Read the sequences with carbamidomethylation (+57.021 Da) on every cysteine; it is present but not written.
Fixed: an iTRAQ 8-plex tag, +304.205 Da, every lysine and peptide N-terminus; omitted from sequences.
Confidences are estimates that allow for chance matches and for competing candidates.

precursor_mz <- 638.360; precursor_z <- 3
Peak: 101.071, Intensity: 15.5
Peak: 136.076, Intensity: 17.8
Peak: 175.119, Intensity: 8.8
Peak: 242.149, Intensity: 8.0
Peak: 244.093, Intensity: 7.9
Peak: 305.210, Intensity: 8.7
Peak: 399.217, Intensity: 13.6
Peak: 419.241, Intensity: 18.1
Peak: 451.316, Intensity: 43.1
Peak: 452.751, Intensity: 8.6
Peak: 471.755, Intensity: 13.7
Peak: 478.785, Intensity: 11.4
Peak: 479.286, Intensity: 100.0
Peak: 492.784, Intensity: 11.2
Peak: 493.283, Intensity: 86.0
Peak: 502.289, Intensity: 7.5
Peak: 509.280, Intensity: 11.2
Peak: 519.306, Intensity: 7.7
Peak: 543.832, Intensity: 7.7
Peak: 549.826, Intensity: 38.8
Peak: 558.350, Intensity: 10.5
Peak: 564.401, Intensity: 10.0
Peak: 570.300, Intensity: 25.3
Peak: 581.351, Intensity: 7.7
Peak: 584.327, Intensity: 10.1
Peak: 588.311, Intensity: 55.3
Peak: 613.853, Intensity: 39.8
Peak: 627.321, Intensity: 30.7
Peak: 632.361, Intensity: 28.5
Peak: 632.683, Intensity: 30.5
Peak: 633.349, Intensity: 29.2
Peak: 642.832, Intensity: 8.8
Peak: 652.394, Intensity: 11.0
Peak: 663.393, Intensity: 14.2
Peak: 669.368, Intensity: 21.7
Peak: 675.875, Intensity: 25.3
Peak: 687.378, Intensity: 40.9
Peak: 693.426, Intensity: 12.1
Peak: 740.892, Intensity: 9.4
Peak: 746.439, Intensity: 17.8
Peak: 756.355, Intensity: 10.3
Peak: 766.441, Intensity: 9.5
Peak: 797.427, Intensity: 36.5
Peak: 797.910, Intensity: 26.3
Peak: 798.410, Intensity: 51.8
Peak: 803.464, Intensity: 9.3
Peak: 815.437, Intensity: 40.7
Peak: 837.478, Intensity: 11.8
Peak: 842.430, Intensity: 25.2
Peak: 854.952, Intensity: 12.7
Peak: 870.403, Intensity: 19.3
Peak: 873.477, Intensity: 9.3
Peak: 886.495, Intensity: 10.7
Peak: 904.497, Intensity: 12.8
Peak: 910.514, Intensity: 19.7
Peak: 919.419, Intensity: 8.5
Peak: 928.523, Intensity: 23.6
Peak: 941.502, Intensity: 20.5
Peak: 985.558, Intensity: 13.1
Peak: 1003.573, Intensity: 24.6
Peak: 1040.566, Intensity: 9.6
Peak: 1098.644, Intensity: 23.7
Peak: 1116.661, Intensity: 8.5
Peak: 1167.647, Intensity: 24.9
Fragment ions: no assignments
Assignment: unidentified

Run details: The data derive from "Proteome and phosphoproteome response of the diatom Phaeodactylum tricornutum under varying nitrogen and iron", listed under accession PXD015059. The sample material stems from Phaeodactylum tricornutum. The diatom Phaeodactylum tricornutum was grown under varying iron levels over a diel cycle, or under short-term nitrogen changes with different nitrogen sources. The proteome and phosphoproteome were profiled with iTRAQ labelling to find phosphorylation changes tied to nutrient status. Sample details: material: cells. Digestion enzyme: trypsin. Data were collected on LTQ Orbitrap Velos.